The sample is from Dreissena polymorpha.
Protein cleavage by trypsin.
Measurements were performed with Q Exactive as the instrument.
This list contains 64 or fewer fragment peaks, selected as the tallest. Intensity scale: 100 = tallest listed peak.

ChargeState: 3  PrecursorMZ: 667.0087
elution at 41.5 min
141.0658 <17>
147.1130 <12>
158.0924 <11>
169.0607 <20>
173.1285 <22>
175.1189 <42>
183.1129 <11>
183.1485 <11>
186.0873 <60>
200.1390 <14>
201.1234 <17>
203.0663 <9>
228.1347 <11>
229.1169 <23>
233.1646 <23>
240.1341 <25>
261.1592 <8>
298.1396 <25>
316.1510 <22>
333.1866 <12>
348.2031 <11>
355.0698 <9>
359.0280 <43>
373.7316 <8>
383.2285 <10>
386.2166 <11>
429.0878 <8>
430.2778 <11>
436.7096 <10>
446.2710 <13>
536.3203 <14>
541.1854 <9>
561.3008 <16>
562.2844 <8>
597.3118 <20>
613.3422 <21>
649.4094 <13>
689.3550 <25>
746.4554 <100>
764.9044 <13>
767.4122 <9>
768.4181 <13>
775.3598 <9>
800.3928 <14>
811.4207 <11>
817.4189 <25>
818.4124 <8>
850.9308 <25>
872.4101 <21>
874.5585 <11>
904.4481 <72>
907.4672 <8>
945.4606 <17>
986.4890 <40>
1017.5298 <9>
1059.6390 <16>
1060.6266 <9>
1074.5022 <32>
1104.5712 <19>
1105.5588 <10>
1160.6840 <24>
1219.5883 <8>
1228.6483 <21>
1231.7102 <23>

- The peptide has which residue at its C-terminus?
  Arginine (R).

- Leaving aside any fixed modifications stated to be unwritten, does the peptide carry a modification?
  Yes. To report: carbamidomethylation on C6.

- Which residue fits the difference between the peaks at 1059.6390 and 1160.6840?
  Observed difference: 101.0450. Matching residue: threonine (T). Residue mass: 101.0477.

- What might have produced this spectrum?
  ANIGDC(cam)HATGQKPLTFIR [0.99]

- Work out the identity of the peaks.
  158.0924 a2 | 169.0607 b2-NH3 | 175.1189 y1 | 186.0873 b2 | 373.7316 y6^2 | 536.3203 y4 | 649.4094 y5 | 746.4554 y6 | 764.9044 y13^2 | 850.9308 y15^2 | 874.5585 y7 | 904.4481 b17-NH3^2 | 907.4672 y16^2 | 1059.6390 y9 | 1160.6840 y10 | 1231.7102 y11

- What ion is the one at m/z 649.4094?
  Ion y5 is the peak at m/z 649.4094: the last 5 residues (LTFIR), charge 1+.

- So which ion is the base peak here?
  The signal at m/z 746.4554 corresponds to y6, namely the last 6 residues (PLTFIR), charge 1+.

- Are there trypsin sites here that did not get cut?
  Missed sites: 0.

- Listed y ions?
  y1, y4, y5, y6, y7, y9, y10, y11, y13, y15 and y16.